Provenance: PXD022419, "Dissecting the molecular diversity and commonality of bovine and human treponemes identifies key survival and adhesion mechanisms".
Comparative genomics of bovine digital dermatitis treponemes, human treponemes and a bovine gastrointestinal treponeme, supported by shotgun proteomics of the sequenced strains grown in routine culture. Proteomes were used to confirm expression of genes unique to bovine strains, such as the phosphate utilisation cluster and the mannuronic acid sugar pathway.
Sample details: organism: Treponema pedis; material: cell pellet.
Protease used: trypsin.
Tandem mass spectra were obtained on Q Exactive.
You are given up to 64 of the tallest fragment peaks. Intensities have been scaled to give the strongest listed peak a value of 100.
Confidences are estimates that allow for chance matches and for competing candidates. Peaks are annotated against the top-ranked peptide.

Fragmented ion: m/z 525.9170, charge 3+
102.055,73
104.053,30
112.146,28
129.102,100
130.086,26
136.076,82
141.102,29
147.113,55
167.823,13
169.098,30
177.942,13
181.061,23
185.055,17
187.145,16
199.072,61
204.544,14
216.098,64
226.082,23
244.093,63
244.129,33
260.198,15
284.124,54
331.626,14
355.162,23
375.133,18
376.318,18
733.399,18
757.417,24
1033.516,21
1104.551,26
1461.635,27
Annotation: 129.102 y1-H2O, 102.055 imm. E, 216.098 a2, 244.093 b2, 147.113 y1, 284.124 int. PAD, 104.053 imm. M, 130.086 y1-NH3, 1104.551 y10, 355.162 int. PADA, 226.082 b2-H2O, 1033.516 y9, 375.133 b3, 260.198 y2
Rank 1: NEMPADANTEDKLK
How sure: confident
Chemical formula: C64H106N18O26S; Monoisotopic mass: 1574.7246 Da; Error: +2.9 ppm; Intensity explained: 56%; Bonds covered: 6 of 13; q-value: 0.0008; Source protein: Protein RecA (recA, S6A8D0); Residues: 6-19; Observed mass: 1574.729 Da; Stretches of unproven order: N1-E2, D6-K12